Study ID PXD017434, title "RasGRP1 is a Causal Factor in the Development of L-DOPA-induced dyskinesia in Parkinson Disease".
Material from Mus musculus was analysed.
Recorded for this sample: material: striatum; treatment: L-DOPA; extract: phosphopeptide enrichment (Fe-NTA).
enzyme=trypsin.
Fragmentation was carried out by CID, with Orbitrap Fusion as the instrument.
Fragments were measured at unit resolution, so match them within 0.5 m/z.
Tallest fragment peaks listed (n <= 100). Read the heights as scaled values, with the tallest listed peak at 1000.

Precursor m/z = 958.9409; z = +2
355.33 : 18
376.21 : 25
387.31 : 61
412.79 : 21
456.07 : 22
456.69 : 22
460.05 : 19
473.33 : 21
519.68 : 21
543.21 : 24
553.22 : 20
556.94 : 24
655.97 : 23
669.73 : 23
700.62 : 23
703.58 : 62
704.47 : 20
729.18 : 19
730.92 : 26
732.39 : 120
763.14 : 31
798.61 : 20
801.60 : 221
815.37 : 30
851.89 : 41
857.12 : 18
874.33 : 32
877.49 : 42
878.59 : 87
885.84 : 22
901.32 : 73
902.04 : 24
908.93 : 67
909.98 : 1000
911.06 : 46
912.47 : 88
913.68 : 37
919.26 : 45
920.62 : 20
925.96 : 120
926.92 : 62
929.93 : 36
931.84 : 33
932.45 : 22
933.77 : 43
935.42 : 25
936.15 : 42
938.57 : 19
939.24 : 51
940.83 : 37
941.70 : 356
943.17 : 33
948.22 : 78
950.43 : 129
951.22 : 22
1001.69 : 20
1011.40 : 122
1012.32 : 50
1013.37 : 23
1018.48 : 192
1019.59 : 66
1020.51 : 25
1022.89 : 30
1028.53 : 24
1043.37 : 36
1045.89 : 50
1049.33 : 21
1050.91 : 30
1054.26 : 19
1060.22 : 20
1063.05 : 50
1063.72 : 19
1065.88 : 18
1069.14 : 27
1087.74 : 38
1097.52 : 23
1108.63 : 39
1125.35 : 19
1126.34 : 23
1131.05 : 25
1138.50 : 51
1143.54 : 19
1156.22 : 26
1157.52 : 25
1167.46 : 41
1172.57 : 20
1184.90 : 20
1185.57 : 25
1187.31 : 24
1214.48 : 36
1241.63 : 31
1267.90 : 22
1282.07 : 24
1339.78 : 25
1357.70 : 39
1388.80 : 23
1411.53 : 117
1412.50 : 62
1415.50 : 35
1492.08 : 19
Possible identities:
  (+229.16)-NSWDS(+79.97)PAFSNDVIR, probability 90%
Modified residues: a TMT 6/10/11-plex tag on the N-terminus and phosphorylation on S5
Calculated mass: 1915.8668 Da
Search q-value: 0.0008
From protein: IQ motif and SEC7 domain-containing protein 1 (Iqsec1, Q8R0S2)
Measured neutral mass: 1915.867 Da
Residues whose order the peaks leave open: N1-D4, P6-F8, S9-N10, V12-R14
Fragment matches: p-H3PO4^2 at 909.98, b5-H3PO4 at 801.60, y9 at 1018.48, b4 at 732.39, y9+i at 1019.59, y6 at 703.58, y3 at 387.31, y10-H2O at 1167.46, b8 at 1214.48, b10 at 1415.50, y10 at 1185.57, y12-H3PO4 at 1388.80